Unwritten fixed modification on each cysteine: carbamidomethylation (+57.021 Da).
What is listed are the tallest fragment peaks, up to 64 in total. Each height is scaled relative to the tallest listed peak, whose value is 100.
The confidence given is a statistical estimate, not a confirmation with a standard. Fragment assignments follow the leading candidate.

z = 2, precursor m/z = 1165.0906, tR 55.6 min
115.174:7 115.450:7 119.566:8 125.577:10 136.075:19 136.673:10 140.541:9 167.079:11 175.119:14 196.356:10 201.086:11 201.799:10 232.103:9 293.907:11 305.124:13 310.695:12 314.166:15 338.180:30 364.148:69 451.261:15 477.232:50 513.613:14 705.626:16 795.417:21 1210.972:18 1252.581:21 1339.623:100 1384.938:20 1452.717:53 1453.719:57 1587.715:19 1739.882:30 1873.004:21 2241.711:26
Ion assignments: 175.119 (y1 +R) | 338.180 (y2 +Y) | 451.261 (y3 +L) | 795.417 (y6 +GTW) | 1339.623 (y12) | 1452.717 (y13 +I) | 1739.882 (y16 +SSL) | 201.086 (b2 +AE) | 364.148 (b3 +Y) | 477.232 (b4 +I) | 136.075 (imm(Y)) | 1453.719 (y13 isotope)
Peptide matches:
1) AEYILSSLISNNGATGTWLYR - almost certain
Modified residues: none
Formula: C105H161N27O33
Precursor mass error: -3.6 ppm
Share of listed intensity explained: 61%
Protein: Alpha-protein kinase 1 (ALPK1, Q96QP1)
Organism: Homo sapiens
Measured neutral mass: 2328.167 Da

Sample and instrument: Sample species: Homo sapiens. Peptides were generated by digestion with trypsin. These are HCD spectra.